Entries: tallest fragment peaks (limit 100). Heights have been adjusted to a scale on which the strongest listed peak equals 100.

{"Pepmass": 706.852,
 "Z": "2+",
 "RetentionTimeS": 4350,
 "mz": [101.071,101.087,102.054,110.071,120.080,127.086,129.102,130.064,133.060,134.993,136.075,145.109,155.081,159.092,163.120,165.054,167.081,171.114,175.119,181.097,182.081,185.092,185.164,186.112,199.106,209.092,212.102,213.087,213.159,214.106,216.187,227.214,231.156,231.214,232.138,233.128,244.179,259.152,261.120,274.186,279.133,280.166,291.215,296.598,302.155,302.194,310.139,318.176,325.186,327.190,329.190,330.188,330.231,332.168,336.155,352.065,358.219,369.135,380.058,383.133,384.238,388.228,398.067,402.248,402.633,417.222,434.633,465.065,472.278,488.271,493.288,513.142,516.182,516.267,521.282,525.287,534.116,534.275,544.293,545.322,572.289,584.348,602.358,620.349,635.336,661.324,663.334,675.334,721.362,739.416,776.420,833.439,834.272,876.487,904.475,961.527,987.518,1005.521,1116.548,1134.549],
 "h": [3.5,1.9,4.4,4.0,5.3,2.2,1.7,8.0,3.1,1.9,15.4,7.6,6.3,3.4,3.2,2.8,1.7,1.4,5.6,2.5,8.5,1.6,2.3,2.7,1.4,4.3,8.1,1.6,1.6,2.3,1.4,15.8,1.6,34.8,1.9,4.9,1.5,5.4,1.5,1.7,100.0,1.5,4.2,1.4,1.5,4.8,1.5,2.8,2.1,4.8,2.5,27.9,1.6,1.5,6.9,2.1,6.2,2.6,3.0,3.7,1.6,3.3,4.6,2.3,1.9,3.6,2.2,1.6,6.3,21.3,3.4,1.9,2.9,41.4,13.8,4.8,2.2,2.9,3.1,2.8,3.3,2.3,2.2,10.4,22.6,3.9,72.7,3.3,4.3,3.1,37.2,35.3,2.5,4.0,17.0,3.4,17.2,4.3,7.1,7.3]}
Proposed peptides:
1. (itraq4)-GGAWFLGATEPY (99%)
Modifications: an iTRAQ 4-plex tag on the N-terminus; Theoretical neutral mass: 1411.6894 Da; Residues the ladder does not order: G1-G2
What each peak is: 182.081 = y1, 279.133 = y2, 259.152 = b2, 330.188 = b3, 516.267 = b4, 663.334 = b5, 776.420 = b6, 833.439 = b7, 904.475 = b8, 1005.521 = b9, 261.120 = y2-H2O, 987.518 = b9-H2O, 1116.548 = b10-H2O, 231.156 = a2, 302.194 = a3, 488.271 = a4, 635.336 = a5, 876.487 = a8, 171.114 = internal LG, 102.054 = imm. E, 120.080 = imm. F, 136.075 = imm. Y, 159.092 = imm. W, 145.109 = cleaved tag

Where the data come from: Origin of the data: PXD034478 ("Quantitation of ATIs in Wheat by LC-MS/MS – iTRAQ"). The study's record names Triticum aestivum and Triticum turgidum subsp. durum. Protein digestion was performed with trypsin. Acquisition was done on Q Exactive HF.